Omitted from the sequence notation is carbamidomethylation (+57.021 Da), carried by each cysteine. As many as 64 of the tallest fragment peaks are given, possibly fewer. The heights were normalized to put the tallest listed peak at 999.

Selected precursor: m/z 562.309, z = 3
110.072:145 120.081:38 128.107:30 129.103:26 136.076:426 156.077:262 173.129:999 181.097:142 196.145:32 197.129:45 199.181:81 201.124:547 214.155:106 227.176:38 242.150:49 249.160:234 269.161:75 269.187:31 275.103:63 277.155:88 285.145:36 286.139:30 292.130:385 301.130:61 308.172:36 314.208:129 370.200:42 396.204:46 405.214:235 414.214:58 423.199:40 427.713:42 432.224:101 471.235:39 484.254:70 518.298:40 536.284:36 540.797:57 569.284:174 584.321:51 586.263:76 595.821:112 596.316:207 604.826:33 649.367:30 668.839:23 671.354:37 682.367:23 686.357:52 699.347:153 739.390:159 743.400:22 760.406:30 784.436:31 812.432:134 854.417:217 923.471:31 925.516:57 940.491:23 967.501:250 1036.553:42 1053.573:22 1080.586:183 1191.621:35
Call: SLLYQILDGIHYLH [0.99]
Modified residues: none | Formula: C80H121N19O21 | Calculated monoisotopic mass: 1683.8984 Da | Backbone bonds with an ion: 12 of 13 | Precursor neutral mass: 1683.905 Da
Ion assignments:
156.077,y1
269.161,y2
432.224,y3
569.284,y4
285.145,y4²⁺
682.367,y5
739.390,y6
370.200,y6²⁺
854.417,y7
427.713,y7²⁺
967.501,y8
484.254,y8²⁺
1080.586,y9
540.797,y9²⁺
604.826,y10²⁺
686.357,y11²⁺
201.124,b2
314.208,b3
414.214,y3-H2O
1191.621,y10-NH3
595.821,y10-H2O²⁺
596.316,y10-NH3²⁺
173.129,a2
199.181,internal LL-CO
214.155,internal QI-CO
227.176,internal LL
242.150,internal QI
249.160,internal LY-CO
277.155,internal LY
286.139,internal LDG
292.130,internal YQ
301.130,internal HY
308.172,internal GIH
405.214,internal LYQ
423.199,internal DGIH
471.235,internal GIHY
518.298,internal LLYQ
110.072,imm(H)
136.076,imm(Y)

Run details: Source organism: Homo sapiens. Peptide fragmentation: HCD.